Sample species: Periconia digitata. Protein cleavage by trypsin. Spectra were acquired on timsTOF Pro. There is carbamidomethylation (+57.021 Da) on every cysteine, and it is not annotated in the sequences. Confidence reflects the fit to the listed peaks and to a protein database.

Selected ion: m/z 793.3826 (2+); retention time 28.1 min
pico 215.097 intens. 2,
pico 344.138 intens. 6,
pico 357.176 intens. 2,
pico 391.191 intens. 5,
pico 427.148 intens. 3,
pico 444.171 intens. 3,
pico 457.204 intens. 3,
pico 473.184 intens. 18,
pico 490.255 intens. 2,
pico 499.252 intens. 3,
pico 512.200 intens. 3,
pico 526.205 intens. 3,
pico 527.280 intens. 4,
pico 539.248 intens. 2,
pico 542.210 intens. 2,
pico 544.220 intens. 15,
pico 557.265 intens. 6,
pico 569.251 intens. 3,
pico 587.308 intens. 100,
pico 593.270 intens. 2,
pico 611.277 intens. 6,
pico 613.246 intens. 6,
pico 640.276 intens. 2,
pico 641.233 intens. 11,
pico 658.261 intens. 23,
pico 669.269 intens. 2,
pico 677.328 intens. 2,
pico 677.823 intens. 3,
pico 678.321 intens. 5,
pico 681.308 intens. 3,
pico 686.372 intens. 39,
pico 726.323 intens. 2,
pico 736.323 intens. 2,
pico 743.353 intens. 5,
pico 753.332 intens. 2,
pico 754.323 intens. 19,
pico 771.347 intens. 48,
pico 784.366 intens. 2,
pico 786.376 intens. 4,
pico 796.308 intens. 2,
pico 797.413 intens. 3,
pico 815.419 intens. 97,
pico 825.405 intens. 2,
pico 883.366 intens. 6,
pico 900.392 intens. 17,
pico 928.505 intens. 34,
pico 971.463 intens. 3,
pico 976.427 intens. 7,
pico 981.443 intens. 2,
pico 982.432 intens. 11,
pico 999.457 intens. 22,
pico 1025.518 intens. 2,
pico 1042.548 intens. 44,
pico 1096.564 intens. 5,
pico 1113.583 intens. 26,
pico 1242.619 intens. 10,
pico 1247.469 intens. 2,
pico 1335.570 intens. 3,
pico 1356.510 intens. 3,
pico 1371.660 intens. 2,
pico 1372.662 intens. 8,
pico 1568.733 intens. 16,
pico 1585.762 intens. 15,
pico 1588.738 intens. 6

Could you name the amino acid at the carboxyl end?
R (arginine).

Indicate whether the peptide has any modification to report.
No modification to report.

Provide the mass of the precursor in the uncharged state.
1584.751 Da, calculated as (m/z − 1.00728) × 2.

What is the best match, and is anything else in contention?
DVEEANIEVPVTDR, probability 0.99

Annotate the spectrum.
mz,ion
215.097,b2
344.138,b3
357.176,int NIE
391.191,y3
444.171,int EEAN
473.184,b4
490.255,y4
526.205,b5-H2O
544.220,b5
587.308,y5
641.233,b6-NH3
658.261,b6
677.328,y12-H2O++
677.823,y12-NH3++
686.372,y6
743.353,a7
753.332,b7-H2O
754.323,b7-NH3
771.347,b7
784.366,precursor-H2O++
797.413,y7-H2O
815.419,y7
883.366,b8-NH3
900.392,b8
928.505,y8
971.463,a9
981.443,b9-H2O
982.432,b9-NH3
999.457,b9
1025.518,y9-NH3
1042.548,y9
1096.564,y10-NH3
1113.583,y10
1242.619,y11
1371.660,y12
1585.762,precursor

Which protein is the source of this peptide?
Fumarylacetoacetase-like C-terminal domain-containing protein (PDIGIT_LOCUS2157, A0A9W4U664), residues 232 to 245.

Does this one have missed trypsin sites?
No.

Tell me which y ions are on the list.
y3, y4, y5, y6, y7, y8, y9, y10, y11 and y12.